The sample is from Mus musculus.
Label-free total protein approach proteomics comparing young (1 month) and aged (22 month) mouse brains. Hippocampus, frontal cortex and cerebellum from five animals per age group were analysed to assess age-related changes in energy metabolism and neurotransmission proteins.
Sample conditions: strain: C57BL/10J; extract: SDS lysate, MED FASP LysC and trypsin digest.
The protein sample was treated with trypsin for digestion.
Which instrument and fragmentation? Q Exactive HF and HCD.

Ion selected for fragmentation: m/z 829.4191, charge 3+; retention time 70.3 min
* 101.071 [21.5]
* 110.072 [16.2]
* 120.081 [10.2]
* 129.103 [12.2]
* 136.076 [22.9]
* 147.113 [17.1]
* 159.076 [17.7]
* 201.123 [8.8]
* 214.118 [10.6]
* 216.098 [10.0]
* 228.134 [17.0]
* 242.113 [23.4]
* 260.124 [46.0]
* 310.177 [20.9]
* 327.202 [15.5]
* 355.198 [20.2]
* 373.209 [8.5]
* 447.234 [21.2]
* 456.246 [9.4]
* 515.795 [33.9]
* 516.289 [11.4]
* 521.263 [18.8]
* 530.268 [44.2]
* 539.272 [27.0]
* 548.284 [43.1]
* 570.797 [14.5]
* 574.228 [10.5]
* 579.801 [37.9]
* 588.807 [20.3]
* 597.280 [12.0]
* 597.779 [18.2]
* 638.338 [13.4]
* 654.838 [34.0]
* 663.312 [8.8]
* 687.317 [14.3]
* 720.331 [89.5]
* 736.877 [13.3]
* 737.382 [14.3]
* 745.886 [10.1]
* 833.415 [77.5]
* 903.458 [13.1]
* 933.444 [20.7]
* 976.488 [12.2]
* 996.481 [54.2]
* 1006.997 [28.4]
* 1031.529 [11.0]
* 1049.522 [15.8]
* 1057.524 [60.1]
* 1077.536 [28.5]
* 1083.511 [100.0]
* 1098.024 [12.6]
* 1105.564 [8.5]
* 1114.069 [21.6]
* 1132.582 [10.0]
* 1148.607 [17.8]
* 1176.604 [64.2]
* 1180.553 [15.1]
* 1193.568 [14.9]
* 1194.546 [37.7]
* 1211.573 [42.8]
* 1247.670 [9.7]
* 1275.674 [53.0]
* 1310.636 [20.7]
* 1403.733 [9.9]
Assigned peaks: y1 (147.113), y2 (310.177), y3 (447.234), y4 (548.284), y5 (663.312), y6 (720.331), y7 (833.415), y8 (996.481), y9 (1083.511), y10 (1211.573), y11 (1310.636), y17++ (1006.997), y18++ (1057.524), y19++ (1114.069), b2 (159.076), b3 (260.124), b4 (373.209), b9 (976.488), b10 (1077.536), b10++ (539.272), b11 (1176.604), b11++ (588.807), b12 (1275.674), b12++ (638.338), b13 (1403.733), b14++ (745.886), y1-H2O (129.103), y4-H2O (530.268), y10-H2O (1193.568), y10-NH3 (1194.546), y10-H2O++ (597.280), y10-NH3++ (597.779), b3-H2O (242.113), b4-H2O (355.198), b5-H2O (456.246), b11-H2O++ (579.801), b14-H2O++ (736.877), b17-H2O++ (903.458), a11 (1148.607), int. TV (201.123), int. TN (216.098), int. VQ (228.134), int. VVQ (327.202), immonium Q (101.071), immonium H (110.072), immonium Y (136.076), b14-H2O++ M+1 (737.382)
Best hit: TGTLTTNRMTVVQSYLGDTHYK (99%)
Molecular formula: C107H172N30O36S; Theoretical neutral mass: 2485.2271 Da; Error: +3.4 ppm; Explained intensity: 83%; Protein match: Calcium-transporting ATPase (Atp2b3, Q0VF55); Position in protein: 475-496; Species: Mus musculus; Stretches of unproven order: T1-G2, T6-M9